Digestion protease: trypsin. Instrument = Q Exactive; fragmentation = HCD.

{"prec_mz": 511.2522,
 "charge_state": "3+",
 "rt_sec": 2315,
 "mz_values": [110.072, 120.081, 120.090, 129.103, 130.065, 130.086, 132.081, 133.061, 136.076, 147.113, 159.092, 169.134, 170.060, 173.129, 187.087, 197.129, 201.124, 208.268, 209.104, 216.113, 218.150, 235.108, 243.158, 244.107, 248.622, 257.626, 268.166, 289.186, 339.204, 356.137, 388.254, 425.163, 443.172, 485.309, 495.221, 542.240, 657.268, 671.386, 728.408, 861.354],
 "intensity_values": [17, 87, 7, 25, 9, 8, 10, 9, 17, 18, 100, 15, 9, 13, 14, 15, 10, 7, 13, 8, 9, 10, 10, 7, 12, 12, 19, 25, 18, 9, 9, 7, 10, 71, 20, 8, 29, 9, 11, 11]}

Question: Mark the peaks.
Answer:
147.113: y1 +K
218.150: y2 +A
289.186: y3 +A
388.254: y4 +V
485.309: y5 +P
243.158: y5++
671.386: y6 +W
728.408: y7 +G
209.104: b2 +HA
356.137: b3 +M[Oxidation]
443.172: b4 +S
542.240: b5 +V
657.268: b6 +D
861.354: b8 +FG
129.103: y1-H2O
130.086: y1-NH3
201.124: y2-NH3
425.163: b4-H2O
169.134: internal PV-CO
197.129: internal PV
216.113: internal GW-CO
244.107: internal GW
268.166: internal PVA
339.204: internal PVAA
110.072: immonium H
120.081: immonium F
159.092: immonium W

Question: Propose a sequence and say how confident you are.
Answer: HAM[Oxidation]SVDFGWPVAAK
Conf.: 0.99